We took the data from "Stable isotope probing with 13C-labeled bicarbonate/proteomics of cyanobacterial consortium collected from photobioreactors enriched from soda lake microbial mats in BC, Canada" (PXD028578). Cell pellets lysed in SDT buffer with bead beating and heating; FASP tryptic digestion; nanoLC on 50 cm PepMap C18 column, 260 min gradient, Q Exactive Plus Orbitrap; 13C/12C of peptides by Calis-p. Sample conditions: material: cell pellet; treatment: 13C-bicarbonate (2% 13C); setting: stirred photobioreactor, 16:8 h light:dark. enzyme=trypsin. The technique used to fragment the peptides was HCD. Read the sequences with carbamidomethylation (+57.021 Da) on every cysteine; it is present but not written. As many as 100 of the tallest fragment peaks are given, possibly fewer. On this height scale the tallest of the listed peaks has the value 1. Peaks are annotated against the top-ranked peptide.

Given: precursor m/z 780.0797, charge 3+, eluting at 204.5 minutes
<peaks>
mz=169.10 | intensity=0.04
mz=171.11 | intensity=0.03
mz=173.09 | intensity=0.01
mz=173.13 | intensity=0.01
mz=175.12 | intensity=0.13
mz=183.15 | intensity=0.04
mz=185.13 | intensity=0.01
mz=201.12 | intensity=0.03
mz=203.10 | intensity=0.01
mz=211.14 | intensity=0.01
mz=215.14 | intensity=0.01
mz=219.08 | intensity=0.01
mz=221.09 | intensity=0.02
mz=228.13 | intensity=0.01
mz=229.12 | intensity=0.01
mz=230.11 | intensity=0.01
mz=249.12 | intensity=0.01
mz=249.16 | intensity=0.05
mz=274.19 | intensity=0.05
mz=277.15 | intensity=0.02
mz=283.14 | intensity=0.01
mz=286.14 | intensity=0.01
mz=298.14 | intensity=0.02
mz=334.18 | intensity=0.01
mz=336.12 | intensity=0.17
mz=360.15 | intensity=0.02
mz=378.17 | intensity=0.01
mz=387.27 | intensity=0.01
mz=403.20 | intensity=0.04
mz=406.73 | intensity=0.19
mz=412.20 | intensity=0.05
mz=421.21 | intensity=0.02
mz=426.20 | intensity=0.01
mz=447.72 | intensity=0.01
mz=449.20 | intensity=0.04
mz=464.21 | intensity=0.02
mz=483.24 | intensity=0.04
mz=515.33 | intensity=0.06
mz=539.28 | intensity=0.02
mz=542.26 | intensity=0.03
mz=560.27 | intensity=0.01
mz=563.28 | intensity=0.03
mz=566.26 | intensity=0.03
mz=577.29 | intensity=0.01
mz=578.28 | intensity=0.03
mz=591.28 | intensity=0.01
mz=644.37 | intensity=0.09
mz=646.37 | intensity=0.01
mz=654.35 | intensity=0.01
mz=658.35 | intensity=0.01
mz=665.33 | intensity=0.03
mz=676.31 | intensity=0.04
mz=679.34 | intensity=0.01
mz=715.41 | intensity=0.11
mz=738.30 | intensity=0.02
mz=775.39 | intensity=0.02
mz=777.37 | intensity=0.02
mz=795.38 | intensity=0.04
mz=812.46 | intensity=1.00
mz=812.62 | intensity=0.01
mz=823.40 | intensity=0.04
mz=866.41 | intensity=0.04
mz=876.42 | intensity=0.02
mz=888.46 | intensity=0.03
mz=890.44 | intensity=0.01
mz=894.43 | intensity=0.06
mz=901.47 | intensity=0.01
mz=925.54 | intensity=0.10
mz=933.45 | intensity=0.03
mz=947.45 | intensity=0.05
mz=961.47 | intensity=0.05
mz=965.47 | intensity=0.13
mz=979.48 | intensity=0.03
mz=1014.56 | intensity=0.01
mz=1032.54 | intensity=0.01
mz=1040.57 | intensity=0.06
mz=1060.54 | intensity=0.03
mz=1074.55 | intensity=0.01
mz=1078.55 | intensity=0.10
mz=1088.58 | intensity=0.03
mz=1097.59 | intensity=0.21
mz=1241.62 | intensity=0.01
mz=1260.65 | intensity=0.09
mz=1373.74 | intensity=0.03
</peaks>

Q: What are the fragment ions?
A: 175.12 (y1+); 274.19 (y2+); 387.27 (y3+); 515.33 (y4+); 644.37 (y5+); 715.41 (y6+); 812.46 (y7+); 406.73 (y7++); 925.54 (y8+); 1040.57 (y9+); 1097.59 (y10+); 1260.65 (y11+); 1373.74 (y12+); 888.46 (y16++); 171.11 (b2+); 563.28 (b5+); 823.40 (b7+); 894.43 (b8+); 965.47 (b9+); 1078.55 (b10+); 1241.62 (b11+); 876.42 (b8-H2O+); 901.47 (b9-CH4SO+); 947.45 (b9-H2O+); 1014.56 (b10-CH4SO+); 1060.54 (b10-H2O+); 169.10 (int(PA)); 173.09 (int(AT)); 183.15 (int(LP-CO)); 185.13 (int(AL)); 201.12 (int(DL-CO)); 211.14 (int(LP)); 219.08 (int(M[Oxidation]A)); 221.09 (int(YG)); 229.12 (int(DL)); 230.11 (int(TQ)); 249.16 (int(YL-CO)); 277.15 (int(YL)); 298.14 (int(PAE)); 334.18 (int(LYG)); 336.12 (int(YGD)); 403.20 (int(LM[Oxidation]AA)); 426.20 (int(PAEQ)); 449.20 (int(LYGD)); 464.21 (int(ATQY)); 539.28 (int(PAEQL))

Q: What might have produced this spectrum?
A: VATQYLM[Oxidation]AALYGDLPAEQLVR
ID confidence: 0.90

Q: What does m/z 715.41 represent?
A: m/z 715.41 corresponds to y6+, i.e. the last 6 residues (AEQLVR), charge 1+.

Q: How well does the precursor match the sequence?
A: Calculated m/z 780.0752 implies an error of +5.7 ppm.